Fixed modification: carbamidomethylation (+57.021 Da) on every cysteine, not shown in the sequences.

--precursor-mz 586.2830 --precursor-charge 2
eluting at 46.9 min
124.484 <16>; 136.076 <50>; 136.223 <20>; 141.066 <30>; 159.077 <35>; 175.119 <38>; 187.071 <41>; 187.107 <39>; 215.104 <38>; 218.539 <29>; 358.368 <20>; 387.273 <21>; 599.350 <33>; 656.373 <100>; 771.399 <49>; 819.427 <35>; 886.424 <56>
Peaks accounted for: {"y1": 175.12, "y3": 387.27, "y5": 599.35, "y6": 656.37, "y7": 771.40, "y8": 886.42, "b2": 187.07, "a2": 159.08, "internal-DV-CO": 187.11, "internal-DV": 215.10}
Ranked matches:
#1 ADVDDGPDVIR	confident
Bonds covered: 7 of 10
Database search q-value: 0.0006
Protein's organism: Aspergillus fumigatus
Observed mass: 1170.551 Da
Order not fixed by the main ion series: A1-D2, P7-D8, V9-I10

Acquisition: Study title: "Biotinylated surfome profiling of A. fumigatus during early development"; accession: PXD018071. Sample from Aspergillus fumigatus CEA10. Surface proteins of Aspergillus fumigatus were labelled with Sulfo-NHS-LC-Biotin at several developmental stages (dormant conidia, swollen conidia, germlings, hyphae). Biotinylated samples were compared with non-biotinylated controls, and PBS and SDS extracts were analysed separately. Conditions of this sample: strain: CEA10; extract: SDS buffer extract. Proteolytic enzyme: trypsin. These spectra were measured on Q Exactive HF.